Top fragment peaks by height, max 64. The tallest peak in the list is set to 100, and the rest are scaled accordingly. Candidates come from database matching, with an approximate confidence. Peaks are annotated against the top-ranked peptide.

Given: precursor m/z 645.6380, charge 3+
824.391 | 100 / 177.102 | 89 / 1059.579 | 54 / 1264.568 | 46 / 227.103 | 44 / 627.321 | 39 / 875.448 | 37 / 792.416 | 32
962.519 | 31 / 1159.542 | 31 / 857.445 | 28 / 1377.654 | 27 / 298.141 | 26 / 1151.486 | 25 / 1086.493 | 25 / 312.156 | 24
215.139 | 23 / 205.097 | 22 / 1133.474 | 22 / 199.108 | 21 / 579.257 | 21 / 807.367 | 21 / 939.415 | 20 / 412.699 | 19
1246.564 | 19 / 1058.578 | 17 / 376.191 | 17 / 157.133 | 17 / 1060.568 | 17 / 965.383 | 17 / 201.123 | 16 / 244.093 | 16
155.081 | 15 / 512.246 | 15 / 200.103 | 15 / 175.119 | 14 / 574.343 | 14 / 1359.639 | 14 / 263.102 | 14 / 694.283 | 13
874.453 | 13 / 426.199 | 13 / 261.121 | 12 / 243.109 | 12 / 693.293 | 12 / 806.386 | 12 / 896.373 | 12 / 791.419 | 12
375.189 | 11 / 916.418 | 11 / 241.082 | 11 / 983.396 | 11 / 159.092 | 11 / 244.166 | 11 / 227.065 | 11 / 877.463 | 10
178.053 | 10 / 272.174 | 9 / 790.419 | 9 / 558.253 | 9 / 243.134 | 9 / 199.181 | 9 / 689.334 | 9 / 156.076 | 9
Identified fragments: 261.121 y2 +QN; 558.253 y5 +PEA; 896.373 b7; 983.396 b8 +S; 1151.486 b10 +PA; 1264.568 b11 +L; 1377.654 b12 +L; 689.334 b12²⁺; 243.109 y2-H2O; 244.093 y2-NH3; 241.082 b2-H2O; 965.383 b8-H2O; 1133.474 b10-H2O; 1246.564 b11-H2O; 1359.639 b12-H2O
Proposed sequence: EEEEEIHSPALLPEAQN
Match confidence: very likely, 90%
Alternative assignments: n/a
Mods: none | Molecular formula: C82H127N21O33 | Theoretical neutral mass: 1933.8905 Da | Mass error: +0.9 ppm | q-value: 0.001 | Protein match: Protein lin-28 homolog A (Lin28a, Q8K3Y3) | Residues: 193-209 | Species: Mus musculus | Order not fixed by the main ion series: E1-H7, P9-A10, P13-A15, Q16-N17

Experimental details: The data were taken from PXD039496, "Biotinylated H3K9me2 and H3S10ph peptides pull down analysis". Material from Mus musculus was analysed. Experimental condition: strain: EGFP-SSC cell line; material: spermatogonial stem cell lysate; time: 48 h differentiation co-culture; extract: biotin-streptavidin peptide pull-down, on-bead digest. The digestion used trypsin. Run on Orbitrap Fusion Lumos. The software merged each recognised isotope cluster into one peak at charge 1.